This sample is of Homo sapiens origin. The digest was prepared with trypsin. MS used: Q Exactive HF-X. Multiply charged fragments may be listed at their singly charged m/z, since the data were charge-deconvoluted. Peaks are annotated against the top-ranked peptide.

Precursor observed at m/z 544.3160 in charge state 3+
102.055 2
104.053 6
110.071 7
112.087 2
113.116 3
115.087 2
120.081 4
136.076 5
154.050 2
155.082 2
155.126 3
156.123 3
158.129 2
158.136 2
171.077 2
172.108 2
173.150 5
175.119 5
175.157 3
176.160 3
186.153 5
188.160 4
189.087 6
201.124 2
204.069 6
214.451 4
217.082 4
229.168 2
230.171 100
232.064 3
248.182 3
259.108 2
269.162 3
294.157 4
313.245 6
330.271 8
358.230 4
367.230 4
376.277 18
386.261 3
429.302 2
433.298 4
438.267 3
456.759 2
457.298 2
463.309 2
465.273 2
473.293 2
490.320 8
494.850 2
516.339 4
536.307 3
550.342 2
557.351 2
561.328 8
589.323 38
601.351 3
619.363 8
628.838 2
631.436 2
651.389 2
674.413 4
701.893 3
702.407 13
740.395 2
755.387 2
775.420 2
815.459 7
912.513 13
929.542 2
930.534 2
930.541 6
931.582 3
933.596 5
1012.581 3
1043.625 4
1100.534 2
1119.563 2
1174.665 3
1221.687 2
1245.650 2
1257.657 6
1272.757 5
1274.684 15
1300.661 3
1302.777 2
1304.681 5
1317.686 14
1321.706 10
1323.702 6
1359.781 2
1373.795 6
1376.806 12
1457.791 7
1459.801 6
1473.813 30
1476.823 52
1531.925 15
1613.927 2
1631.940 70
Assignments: 376.277 -> y1 +K(tmt); 490.320 -> y2 +N; 619.363 -> y3 +E; 929.542 -> y6 +PGR; 465.273 -> y6^2+; 589.323 -> b2 +(tmt)-MK(succ); 702.407 -> b3 +L; 1012.581 -> b6 +PGR; 473.293 -> y2-NH3; 601.351 -> y3-H2O; 815.459 -> y5-NH3; 912.513 -> y6-NH3; 456.759 -> y6-NH3^2+; 561.328 -> a2; 674.413 -> a3; 102.055 -> imm(E); 104.053 -> imm(M); 112.087 -> imm(R-NH3); 230.171 -> intact tag
Candidates, best first:
#1 (tmt)-MK(succ)LPGRENK(tmt) (90%)
Modifications: a TMT 6/10/11-plex tag on the N-terminus, succinylation on K2 and a TMT 6/10/11-plex tag on K9 | Calculated monoisotopic mass: 1629.9278 Da | Precursor mass error: -1.0 ppm | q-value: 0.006 | Source protein: Large ribosomal subunit protein eL18 (RPL18, Q07020) | Position in protein: 70-78 | Measured neutral mass: 1629.926 Da | Stretches of unproven order: M1-K2, P4-R6